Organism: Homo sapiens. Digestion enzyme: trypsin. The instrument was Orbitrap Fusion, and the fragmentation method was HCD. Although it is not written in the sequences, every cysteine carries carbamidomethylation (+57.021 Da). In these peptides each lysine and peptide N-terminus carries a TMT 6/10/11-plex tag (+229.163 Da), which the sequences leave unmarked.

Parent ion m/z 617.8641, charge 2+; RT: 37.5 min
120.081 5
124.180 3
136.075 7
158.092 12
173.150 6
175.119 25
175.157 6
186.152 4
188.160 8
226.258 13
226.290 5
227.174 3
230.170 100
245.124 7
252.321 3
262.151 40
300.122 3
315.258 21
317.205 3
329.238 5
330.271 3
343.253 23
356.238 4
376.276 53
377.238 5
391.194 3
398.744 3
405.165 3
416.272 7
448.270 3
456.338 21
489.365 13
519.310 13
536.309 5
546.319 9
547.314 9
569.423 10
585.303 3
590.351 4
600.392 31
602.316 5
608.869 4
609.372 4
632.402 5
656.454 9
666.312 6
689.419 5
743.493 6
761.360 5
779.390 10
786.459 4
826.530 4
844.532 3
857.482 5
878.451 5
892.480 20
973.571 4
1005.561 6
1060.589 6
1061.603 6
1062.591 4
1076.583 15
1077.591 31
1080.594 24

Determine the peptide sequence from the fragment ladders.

The precursor has m/z 617.8641 and charge 2+, which gives a neutral mass of 1233.714 Da.

Starting from water plus a proton (19.018), the y series reads from the C-terminus:
y1 175.119: +156.101 = R
y2 262.151: +87.032 = S
y3 391.194: +129.043 = E
y? 666.312: +275.118 = maybe F + Q; order not shown
y? 779.390: +113.078 = L/I
y? 892.480: +113.090 = L/I
How far from the last y ion to MH+? 342.24 = L/I with the terminal +229.16

Reading from the N-terminal end, the b series starts at a proton (1.007):
b1 343.253: +342.246 = L/I with the terminal +229.16
b2 456.338: +113.085 = L/I
b3 569.423: +113.085 = L/I
b4 656.454: +87.031 = S
b5 743.493: +87.039 = S
b6 844.532: +101.039 = T
b7 973.571: +129.039 = E
Delta (MH+ - H2O - last b): 243.14 = maybe R + S; order not shown

For the matched peptide, ILLSSTESR, the calculated mass is 1233.713 Da. Note that the steps do not separate L from I.

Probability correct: 99%
Peak identities:
230.170 cleaved tag
262.151 y2
175.119 y1
343.253 b1
315.258 a1
456.338 b2
892.480 y8
158.092 y1-NH3
569.423 b3
779.390 y7
656.454 b4
245.124 y2-NH3
743.493 b5
666.312 y6
973.571 b7
826.530 b6-H2O
844.532 b6
391.194 y3